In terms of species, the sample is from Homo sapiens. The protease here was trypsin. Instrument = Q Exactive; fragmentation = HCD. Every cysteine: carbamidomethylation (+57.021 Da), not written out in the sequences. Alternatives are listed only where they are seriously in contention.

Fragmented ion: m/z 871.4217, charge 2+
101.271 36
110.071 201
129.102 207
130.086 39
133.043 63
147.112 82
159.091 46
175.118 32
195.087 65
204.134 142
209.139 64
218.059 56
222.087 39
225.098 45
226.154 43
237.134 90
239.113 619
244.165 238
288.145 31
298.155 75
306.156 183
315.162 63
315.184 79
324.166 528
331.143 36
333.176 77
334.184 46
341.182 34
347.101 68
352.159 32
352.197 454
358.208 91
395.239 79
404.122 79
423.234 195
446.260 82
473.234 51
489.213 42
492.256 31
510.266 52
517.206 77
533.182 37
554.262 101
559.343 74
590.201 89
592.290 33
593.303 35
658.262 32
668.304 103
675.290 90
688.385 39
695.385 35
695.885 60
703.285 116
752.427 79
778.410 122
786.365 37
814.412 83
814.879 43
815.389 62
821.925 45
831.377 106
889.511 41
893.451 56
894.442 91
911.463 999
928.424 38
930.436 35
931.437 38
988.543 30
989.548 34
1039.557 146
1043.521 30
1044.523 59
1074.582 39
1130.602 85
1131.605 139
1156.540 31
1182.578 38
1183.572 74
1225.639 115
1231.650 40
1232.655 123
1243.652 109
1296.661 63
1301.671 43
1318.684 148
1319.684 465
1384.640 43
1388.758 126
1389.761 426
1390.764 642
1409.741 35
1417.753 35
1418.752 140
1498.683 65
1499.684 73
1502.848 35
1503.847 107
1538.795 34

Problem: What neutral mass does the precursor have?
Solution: It comes to 1740.829 Da, via (m/z − 1.00728) × 2.

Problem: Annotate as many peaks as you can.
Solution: y1-H2O 129.102 | y1-NH3 130.086 | immonium C(cam) 133.043 | y1 147.112 | immonium W 159.091 | y2-H2O 226.154 | y2 244.165 | b3 331.143 | y3-NH3 341.182 | int. CGE 347.101 | y3 358.208 | int. GCGE 404.122 | y4 473.234 | a5 489.213 | b5 517.206 | int. CGEW 533.182 | int. PPMID 554.262 | int. PPMIDN 668.304 | a6 675.290 | b6 703.285 | y13++ 786.365 | y7 814.412 | y14++ 814.879 | b7 831.377 | y8-H2O 893.451 | y8-NH3 894.442 | y8 911.463 | b8 928.424 | y9 1039.557 | y10 1225.639 | b12 1384.640 | b13 1498.683 | b13 isotope 1499.684

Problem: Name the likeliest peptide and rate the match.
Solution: IGCGEWKPPMIDNPK (high, 99%)

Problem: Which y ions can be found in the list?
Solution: y1, y2, y3, y4, y7, y8, y9, y10, y13 and y14.

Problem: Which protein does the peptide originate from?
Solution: Calmegin (CLGN, O14967), residues 353 to 367.

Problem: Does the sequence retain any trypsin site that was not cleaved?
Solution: None present.

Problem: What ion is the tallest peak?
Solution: At m/z 911.463: y8, corresponding to the last 8 residues (PPMIDNPK), charge 1+.